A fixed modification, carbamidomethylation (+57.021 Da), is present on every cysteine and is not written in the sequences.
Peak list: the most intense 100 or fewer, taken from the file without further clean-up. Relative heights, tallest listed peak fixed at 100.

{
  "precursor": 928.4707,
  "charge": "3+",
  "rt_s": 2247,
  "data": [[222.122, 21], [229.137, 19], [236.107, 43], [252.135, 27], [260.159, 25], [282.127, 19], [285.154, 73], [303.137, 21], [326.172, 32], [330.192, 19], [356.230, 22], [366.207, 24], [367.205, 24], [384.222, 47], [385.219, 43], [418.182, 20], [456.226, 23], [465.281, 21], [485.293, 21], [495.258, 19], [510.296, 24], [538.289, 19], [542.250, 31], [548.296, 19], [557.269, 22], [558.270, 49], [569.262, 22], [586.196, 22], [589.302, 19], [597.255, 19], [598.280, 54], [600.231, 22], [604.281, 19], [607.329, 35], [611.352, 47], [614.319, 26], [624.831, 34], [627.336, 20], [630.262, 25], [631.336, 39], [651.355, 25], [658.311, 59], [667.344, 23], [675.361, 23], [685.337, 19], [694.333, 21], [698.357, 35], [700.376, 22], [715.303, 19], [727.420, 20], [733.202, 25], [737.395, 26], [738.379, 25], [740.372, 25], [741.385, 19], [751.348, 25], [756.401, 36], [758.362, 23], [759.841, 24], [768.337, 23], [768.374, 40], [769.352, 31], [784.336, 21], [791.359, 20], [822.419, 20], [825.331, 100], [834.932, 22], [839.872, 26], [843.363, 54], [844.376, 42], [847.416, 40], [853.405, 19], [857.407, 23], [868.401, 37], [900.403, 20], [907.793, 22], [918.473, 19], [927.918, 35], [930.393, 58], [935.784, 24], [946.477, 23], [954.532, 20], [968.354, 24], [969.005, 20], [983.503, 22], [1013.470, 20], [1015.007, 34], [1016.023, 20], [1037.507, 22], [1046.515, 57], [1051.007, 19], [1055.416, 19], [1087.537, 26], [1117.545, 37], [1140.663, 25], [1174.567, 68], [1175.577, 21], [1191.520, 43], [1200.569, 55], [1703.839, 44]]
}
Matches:
#1 VNAVVQGSPLDPATM(ox)IGAQASEEQLNK (90%)
Mods: oxidation on M15; Molecular formula: C117H195N33O43S; Precursor mass error: +3.4 ppm; Cleavages seen: 11 of 26; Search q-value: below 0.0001; Protein match: Aldehyde dehydrogenase (CCNA_03695, A0A0H3CCV8); Position in protein: 325-351; Organism: Caulobacter vibrioides; Precursor neutral mass: 2782.390 Da; Order not fixed by the main ion series: V1-A3, V5-Q6, G7-S8, P9-D11, P12-A13, T14-I16, Q19-A20, S21-E22, E23-K27
Annotation: 285.154 is b3 | 326.172 is internal-PLD | 356.230 is y3-H2O | 366.207 is b4-H2O | 367.205 is b4-NH3 | 384.222 is b4 | 465.281 is b5-H2O | 611.352 is b6 | 614.319 is y5-NH3 | 631.336 is y5 | 651.355 is b7-NH3 | 737.395 is b8-H2O | 738.379 is b8-NH3 | 768.374 is y14++ | 847.416 is y7 | 1015.007 is y19++ | 1046.515 is y9 | 1117.545 is y10 | 1174.567 is y11 | 1175.577 is y11 M+1 | 1200.569 is y23++ | 1703.839 is y16

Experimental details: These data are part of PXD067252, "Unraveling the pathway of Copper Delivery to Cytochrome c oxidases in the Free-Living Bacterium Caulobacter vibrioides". Derived from Caulobacter vibrioides NA1000. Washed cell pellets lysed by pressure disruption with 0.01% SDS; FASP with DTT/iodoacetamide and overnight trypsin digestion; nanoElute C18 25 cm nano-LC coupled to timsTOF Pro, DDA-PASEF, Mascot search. Recorded for this sample: strain: NA1000; material: whole cells. Cleaved with trypsin. The instrument in this experiment was timsTOF Pro.